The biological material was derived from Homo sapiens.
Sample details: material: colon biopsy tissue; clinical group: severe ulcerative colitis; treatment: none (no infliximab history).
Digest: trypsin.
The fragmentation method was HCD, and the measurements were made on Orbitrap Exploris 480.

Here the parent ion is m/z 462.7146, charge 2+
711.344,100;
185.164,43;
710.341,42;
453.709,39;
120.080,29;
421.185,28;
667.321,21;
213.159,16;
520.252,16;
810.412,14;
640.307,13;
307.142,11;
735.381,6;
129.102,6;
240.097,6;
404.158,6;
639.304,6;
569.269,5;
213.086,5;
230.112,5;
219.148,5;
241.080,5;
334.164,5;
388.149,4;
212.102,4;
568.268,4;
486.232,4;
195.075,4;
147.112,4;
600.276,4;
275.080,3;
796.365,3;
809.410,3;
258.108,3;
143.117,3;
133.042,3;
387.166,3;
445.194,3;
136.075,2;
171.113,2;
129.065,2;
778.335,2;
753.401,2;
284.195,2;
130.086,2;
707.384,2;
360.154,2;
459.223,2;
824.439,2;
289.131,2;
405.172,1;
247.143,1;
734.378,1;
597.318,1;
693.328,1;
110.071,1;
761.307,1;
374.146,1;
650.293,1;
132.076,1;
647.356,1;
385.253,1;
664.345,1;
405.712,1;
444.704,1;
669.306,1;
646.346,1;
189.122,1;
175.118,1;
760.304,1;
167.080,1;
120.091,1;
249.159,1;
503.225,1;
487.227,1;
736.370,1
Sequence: QEFVNC(cam)K
Assignment confidence: 99%
Formula: C39H61N11O13S; Monoisotopic mass: 923.4171 Da; Precursor mass error: -2.7 ppm; Cleavages seen: 6 of 6; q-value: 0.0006; Organism: Homo sapiens; Precursor neutral mass: 923.415 Da; Peptide ends: one end was not made by the enzyme; Residues the ladder does not order: none
Matched peaks: 453.709: precursor-H2O^2 | 120.080: imm(F) | 421.185: y3 | 667.321: y5 | 520.252: y4 | 307.142: y2 | 129.102: y1-H2O | 240.097: b2-H2O | 404.158: y3-NH3 | 230.112: a2 | 241.080: b2-NH3 | 334.164: y5^2 | 388.149: b3-NH3 | 486.232: b4-H2O | 147.112: y1 | 600.276: b5-H2O | 796.365: y6 | 258.108: b2 | 133.042: imm(C(cam)) | 387.166: b3-H2O | 130.086: y1-NH3 | 289.131: y2-H2O | 405.172: b3 | 374.146: internal VNC(cam) | 650.293: y5-NH3 | 760.304: b6-H2O | 503.225: y4-NH3